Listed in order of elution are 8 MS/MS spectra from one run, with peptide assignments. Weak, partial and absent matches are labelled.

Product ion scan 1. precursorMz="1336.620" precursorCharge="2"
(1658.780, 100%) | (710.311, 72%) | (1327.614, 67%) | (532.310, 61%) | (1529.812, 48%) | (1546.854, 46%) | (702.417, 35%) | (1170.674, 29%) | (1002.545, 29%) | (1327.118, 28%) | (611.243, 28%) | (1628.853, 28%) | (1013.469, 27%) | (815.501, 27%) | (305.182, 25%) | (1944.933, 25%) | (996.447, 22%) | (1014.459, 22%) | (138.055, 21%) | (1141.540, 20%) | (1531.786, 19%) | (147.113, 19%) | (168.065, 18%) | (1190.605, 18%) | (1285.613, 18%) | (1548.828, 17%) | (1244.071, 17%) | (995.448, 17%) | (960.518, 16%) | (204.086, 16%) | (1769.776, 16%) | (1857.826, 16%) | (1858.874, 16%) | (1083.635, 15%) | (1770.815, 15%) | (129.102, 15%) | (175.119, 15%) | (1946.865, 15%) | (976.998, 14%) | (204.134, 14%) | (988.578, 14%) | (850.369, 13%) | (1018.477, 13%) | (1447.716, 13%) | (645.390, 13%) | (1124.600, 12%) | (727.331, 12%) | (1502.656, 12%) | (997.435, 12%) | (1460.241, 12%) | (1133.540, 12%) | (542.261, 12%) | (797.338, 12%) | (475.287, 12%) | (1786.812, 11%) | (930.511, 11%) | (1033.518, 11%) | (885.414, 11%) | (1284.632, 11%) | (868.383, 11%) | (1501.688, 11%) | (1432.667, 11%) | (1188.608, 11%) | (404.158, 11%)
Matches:
1. QGPSSGNVSAQPEEDEEDLGIGGLTGK via the M+1 peak - 90%
PTMs: none
Backbone bonds with an ion: 14 of 26
Peak labels: 129.10 [y1-H2O], 147.11 [y1], 204.13 [y2], 305.18 [y3], 475.29 [y5], 532.31 [y6], 542.26 [internal PSSGNV], 611.24 [b7-NH3], 645.39 [y7], 702.42 [y8], 710.31 [b8-NH3], 727.33 [b8], 797.34 [b9-NH3], 815.50 [y9], 868.38 [b10-NH3], 885.41 [b10], 930.51 [y10], 995.45 [b11-H2O], 996.45 [b11-NH3], 1013.47 [b11], 1188.61 [y12], 1285.61 [y13-H2O], 1327.12 [parent-H2O++], 1327.61 [parent-NH3++], 1432.67 [y14], 1658.78 [y16], 1769.78 [y17-NH3], 1786.81 [y17], 1944.93 [y19]

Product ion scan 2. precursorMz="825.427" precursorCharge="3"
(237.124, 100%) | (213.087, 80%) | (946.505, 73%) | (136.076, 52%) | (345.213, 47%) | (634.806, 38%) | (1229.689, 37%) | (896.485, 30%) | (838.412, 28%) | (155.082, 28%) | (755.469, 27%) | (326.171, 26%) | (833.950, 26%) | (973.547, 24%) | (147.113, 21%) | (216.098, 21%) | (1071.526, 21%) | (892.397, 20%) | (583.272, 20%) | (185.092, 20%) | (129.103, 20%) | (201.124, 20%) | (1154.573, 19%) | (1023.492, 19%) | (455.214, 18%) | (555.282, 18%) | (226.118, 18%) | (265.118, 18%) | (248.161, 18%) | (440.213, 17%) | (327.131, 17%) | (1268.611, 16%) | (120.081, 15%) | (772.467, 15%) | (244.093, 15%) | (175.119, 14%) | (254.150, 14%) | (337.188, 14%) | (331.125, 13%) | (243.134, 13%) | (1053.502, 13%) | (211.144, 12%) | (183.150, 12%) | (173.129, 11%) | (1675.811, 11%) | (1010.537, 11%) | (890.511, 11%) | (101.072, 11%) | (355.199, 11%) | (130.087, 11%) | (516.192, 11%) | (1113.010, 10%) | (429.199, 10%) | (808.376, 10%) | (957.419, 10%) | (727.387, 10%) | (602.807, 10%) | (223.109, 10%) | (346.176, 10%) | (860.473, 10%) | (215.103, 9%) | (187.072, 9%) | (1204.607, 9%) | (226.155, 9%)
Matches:
1. PN(+0.98)IEGAPGAPIGNTFQHVQSLPTK - 90%
PTMs: deamidation on N2
Backbone bonds with an ion: 8 of 23
Peak labels: 101.07 [Q immonium], 120.08 [F immonium], 129.10 [y1-H2O], 130.09 [y1-NH3], 147.11 [y1], 185.09 [a2], 213.09 [b2], 226.12 [internal GAP], 248.16 [y2], 326.17 [b3], 345.21 [y3], 455.21 [b4], 555.28 [a6], 583.27 [b6], 833.95 [y15++], 946.51 [y18++], 1010.54 [y20++]

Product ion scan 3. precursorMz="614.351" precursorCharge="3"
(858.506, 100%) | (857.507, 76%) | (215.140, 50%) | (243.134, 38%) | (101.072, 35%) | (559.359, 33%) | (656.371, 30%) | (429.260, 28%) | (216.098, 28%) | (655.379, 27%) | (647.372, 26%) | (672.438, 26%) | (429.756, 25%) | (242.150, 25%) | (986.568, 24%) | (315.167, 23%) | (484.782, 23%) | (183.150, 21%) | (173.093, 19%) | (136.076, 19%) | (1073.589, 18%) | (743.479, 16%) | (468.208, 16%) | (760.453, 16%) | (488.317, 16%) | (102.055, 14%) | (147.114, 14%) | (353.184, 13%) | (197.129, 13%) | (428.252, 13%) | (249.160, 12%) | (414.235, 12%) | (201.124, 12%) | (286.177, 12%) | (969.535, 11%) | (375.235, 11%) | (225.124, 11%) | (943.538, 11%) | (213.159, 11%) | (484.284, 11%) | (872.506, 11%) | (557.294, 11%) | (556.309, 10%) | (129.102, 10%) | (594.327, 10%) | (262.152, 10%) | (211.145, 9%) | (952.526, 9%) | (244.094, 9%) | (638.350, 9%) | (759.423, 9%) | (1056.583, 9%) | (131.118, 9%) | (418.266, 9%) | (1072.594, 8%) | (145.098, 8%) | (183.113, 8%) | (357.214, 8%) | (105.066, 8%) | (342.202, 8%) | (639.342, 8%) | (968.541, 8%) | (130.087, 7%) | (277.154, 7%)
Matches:
1. LQVTNVLSQ(+0.98)PLTQATVK - 50%
2. LQ(+0.98)VTNVLSQPLTQATVK - 45%
The site of the modification is ambiguous.
Peak labels (top candidate): 101.07 [Q immonium], 129.10 [y1-H2O], 130.09 [y1-NH3], 147.11 [y1], 201.12 [y4-NH3++], 225.12 [b2-NH3], 242.15 [b2], 315.17 [internal VTN], 414.24 [internal VTNV], 418.27 [y4], 428.25 [internal TNVL], 429.26 [y8++], 484.78 [y9-H2O++], 556.31 [b5], 638.35 [b6-NH3], 647.37 [y6], 655.38 [b6], 760.45 [y7], 857.51 [y8], 968.54 [y9-H2O], 969.54 [y9-NH3], 986.57 [y9], 1073.59 [y10]

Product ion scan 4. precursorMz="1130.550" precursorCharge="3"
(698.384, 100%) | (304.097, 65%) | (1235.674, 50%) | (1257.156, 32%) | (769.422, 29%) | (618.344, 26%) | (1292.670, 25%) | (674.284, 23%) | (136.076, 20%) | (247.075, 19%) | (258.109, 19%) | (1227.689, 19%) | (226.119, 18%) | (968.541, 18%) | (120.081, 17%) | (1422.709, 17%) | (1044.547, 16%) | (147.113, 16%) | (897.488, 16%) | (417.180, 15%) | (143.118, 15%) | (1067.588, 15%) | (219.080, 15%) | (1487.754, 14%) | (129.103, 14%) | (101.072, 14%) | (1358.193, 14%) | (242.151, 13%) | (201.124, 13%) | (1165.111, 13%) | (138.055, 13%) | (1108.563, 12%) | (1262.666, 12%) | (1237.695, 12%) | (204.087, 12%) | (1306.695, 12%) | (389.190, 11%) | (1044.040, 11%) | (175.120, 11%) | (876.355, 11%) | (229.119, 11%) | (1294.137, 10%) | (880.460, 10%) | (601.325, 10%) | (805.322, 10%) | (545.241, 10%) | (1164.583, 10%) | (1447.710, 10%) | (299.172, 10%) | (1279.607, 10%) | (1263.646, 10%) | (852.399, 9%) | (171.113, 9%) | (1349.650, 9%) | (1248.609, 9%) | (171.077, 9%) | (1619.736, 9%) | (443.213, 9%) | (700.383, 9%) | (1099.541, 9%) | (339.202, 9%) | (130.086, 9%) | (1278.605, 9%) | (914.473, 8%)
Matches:
1. DMGLQEMAGQLQAATHQGSGAAPAGIQAPPQSAAK via the M+1 peak - 90%
PTMs: none
Backbone bonds with an ion: 15 of 34
Peak labels: 101.07 [Q immonium], 129.10 [y1-H2O], 130.09 [y1-NH3], 143.12 [internal GL-CO], 147.11 [y1], 171.11 [internal GL], 201.12 [y2-NH3], 219.08 [a2], 226.12 [internal PQ], 242.15 [internal LQ], 247.08 [b2], 258.11 [internal QE], 299.17 [internal GLQ], 304.10 [b3], 339.20 [internal PAGI], 417.18 [b4], 545.24 [b5], 601.33 [y6], 618.34 [y13++], 674.28 [b6], 698.38 [y7], 769.42 [y8], 805.32 [b7], 876.36 [b8], 880.46 [y9-NH3], 897.49 [y9], 1044.04 [y23++], 1044.55 [y23++ isotope], 1067.59 [y11], 1099.54 [y24-NH3++], 1235.67 [y13], 1257.16 [y27++], 1292.67 [y28++], 1358.19 [y29++], 1422.71 [y30++]

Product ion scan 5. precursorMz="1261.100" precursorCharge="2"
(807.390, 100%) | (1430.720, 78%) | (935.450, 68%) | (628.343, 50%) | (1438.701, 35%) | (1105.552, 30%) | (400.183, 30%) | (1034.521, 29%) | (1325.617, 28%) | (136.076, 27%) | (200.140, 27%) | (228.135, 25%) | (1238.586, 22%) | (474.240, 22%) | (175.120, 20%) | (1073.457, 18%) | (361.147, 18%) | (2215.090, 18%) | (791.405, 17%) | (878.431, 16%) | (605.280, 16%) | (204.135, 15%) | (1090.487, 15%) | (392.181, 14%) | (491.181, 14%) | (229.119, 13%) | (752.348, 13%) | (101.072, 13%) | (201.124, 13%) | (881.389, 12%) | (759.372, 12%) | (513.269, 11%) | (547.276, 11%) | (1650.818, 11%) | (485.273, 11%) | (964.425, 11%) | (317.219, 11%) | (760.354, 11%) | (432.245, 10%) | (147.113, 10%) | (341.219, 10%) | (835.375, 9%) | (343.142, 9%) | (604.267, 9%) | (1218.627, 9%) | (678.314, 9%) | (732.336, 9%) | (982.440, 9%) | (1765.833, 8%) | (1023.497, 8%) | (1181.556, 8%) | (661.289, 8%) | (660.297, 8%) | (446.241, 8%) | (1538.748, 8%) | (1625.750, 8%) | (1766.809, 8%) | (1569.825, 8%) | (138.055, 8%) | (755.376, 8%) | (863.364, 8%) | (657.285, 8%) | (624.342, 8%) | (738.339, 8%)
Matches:
1. NIGDINQDGYPDIAVGAPYDDLGK via the M+1 peak - 90%
PTMs: none
Backbone bonds with an ion: 17 of 23
Peak labels: 101.07 [Q immonium], 136.08 [Y immonium], 147.11 [y1], 200.14 [a2], 201.12 [internal DI-CO], 204.14 [y2], 228.14 [b2], 229.12 [internal DI], 317.22 [y3], 341.22 [internal IAVG], 400.18 [b4], 432.25 [y4], 485.27 [a5], 491.18 [internal PYDD], 513.27 [b5], 547.28 [y5], 604.27 [internal PYDDL], 661.29 [internal PYDDLG], 738.34 [b7-NH3], 755.38 [b7], 807.39 [y7], 878.43 [y8], 935.45 [y9], 1034.52 [y10], 1073.46 [b10-NH3], 1090.49 [b10], 1105.55 [y11], 1218.63 [y12], 1430.72 [y14], 1625.75 [b16-NH3], 1650.82 [y16], 1765.83 [y17]

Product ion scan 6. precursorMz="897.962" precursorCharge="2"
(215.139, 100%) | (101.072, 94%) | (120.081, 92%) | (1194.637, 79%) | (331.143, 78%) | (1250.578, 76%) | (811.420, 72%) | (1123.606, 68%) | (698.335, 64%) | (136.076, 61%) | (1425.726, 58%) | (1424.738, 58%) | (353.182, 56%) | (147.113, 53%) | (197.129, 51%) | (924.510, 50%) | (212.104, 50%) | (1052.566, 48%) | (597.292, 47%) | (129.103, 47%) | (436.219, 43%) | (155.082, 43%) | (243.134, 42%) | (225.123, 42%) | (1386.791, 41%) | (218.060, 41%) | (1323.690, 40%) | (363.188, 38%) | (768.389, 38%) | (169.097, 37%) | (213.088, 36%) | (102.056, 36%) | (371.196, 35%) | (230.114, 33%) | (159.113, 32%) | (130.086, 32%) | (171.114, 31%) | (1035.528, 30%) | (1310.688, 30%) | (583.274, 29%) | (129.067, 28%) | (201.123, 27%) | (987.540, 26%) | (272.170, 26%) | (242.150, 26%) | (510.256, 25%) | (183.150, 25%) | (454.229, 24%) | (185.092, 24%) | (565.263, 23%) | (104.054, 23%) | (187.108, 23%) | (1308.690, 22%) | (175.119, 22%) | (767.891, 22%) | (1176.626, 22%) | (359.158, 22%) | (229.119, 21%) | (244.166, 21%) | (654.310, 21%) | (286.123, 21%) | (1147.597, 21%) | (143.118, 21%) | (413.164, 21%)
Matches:
1. Q(+0.98)IQTEAAQLLTSFSEK - 99%
PTMs: deamidation on Q1
Backbone bonds with an ion: 13 of 15
Peak labels: 101.07 [Q immonium], 102.06 [a1], 120.08 [F immonium], 129.10 [y1-H2O], 130.09 [y1-NH3], 147.11 [y1], 212.10 [internal QT-H2O], 215.14 [a2], 225.12 [b2-H2O], 230.11 [internal QT], 242.15 [internal IQ], 243.13 [b2], 353.18 [b3-H2O], 359.16 [internal QTE], 363.19 [y3], 371.20 [b3], 454.23 [b4-H2O], 510.26 [y4], 583.27 [b5-H2O], 597.29 [y5], 654.31 [b6-H2O], 698.34 [y6], 767.89 [y14-H2O++], 768.39 [y14-NH3++], 811.42 [y7], 924.51 [y8], 1035.53 [y9-NH3], 1052.57 [y9], 1123.61 [y10], 1176.63 [y11-H2O], 1194.64 [y11], 1323.69 [y12], 1424.74 [y13]

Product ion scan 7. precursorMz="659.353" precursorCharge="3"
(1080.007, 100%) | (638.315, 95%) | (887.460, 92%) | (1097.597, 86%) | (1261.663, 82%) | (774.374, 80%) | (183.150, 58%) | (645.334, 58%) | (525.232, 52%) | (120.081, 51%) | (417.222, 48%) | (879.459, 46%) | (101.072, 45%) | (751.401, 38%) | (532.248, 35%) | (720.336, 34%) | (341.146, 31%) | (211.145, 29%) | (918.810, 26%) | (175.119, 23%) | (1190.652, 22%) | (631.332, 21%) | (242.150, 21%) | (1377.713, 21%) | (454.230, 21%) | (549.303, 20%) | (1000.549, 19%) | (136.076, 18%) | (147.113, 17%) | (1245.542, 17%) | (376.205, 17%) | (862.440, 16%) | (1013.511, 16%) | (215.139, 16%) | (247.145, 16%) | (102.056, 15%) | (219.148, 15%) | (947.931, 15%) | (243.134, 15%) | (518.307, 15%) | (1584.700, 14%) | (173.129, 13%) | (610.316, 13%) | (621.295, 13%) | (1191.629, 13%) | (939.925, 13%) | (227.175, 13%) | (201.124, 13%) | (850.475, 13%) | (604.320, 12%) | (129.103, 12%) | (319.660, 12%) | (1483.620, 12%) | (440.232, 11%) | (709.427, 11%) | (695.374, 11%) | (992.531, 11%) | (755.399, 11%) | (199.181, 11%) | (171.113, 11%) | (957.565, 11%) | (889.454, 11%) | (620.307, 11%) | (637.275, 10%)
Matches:
1. PSPDQIIQPLLELDQNR - 99%
PTMs: none
Backbone bonds with an ion: 11 of 16
Peak labels: 101.07 [Q immonium], 102.06 [E immonium], 175.12 [y1], 183.15 [internal PL-CO], 199.18 [internal II-CO], 211.15 [internal PL], 215.14 [internal LE-CO], 227.18 [internal II], 242.15 [internal QI], 243.13 [internal LE], 341.15 [internal PDQ], 417.22 [y3], 454.23 [internal PDQI], 525.23 [b5], 532.25 [y4], 549.30 [y9++], 610.32 [a6], 620.31 [b6-H2O], 621.30 [b6-NH3], 638.32 [b6], 645.33 [y5], 695.37 [internal PDQIIQ], 751.40 [b7], 774.37 [y6], 862.44 [b8-NH3], 879.46 [b8], 887.46 [y7], 1000.55 [y8], 1097.60 [y9]

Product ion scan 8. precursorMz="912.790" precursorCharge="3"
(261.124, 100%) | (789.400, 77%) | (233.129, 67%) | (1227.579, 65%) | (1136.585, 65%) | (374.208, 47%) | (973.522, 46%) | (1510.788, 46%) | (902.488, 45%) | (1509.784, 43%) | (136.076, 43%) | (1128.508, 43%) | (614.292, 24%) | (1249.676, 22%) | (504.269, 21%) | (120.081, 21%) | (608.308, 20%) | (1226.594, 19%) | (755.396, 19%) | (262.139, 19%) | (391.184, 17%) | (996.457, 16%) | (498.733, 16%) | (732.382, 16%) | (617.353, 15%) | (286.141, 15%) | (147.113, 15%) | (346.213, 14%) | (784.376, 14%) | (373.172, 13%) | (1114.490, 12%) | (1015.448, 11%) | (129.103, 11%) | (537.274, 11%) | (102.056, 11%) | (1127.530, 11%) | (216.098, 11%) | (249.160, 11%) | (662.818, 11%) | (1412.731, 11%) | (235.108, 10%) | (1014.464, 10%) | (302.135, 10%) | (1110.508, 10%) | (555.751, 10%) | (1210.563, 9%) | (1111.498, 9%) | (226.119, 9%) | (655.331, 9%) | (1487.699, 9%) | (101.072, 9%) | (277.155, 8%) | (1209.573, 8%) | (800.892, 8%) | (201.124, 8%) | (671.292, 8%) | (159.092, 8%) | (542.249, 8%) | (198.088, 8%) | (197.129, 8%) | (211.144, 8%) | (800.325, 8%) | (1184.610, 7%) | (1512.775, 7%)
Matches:
1. IPVTDEEQ(+0.98)TNVPYIYAIGDILEDK - 90%
2. IPVTDEEQTN(+0.98)VPYIYAIGDILEDK - 10%
The site of the modification is ambiguous.
PTMs: deamidation on Q8
Backbone bonds with an ion: 18 of 23
Peak labels (top candidate): 102.06 [E immonium], 129.10 [y1-H2O], 136.08 [Y immonium], 147.11 [y1], 197.13 [internal PV], 198.09 [internal TN-H2O], 201.12 [internal VT], 211.14 [b2], 216.10 [internal TN], 233.13 [internal PY-CO], 235.11 [internal YA], 249.16 [internal YI-CO], 261.12 [internal PY], 262.14 [y2], 277.16 [internal YI], 286.14 [internal IGD], 373.17 [y3-H2O], 374.21 [internal PYI], 391.18 [y3], 504.27 [y4], 537.27 [internal PYIY], 542.25 [internal PVTDE], 608.31 [internal PYIYA], 617.35 [y5], 655.33 [b6], 671.29 [internal PVTDEE], 732.38 [y6], 755.40 [y13++], 784.38 [b7], 789.40 [y7], 902.49 [y8], 973.52 [y9], 996.46 [b9-H2O], 1014.46 [b9], 1110.51 [b10-H2O], 1128.51 [b10], 1136.59 [y10], 1209.57 [b11-H2O], 1210.56 [b11-NH3], 1227.58 [b11], 1249.68 [y11], 1412.73 [y12], 1487.70 [b13], 1509.78 [y13], 1510.79 [y13 isotope]

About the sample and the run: The sample was prepared from Homo sapiens. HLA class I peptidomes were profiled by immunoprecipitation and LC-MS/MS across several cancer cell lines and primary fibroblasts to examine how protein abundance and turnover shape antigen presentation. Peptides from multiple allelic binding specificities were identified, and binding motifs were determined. Experimental condition: material: cells; extract: HLA class I bound peptides (immunoprecipitation); fraction: SCX fraction 1. Fragmentation mode: HCD.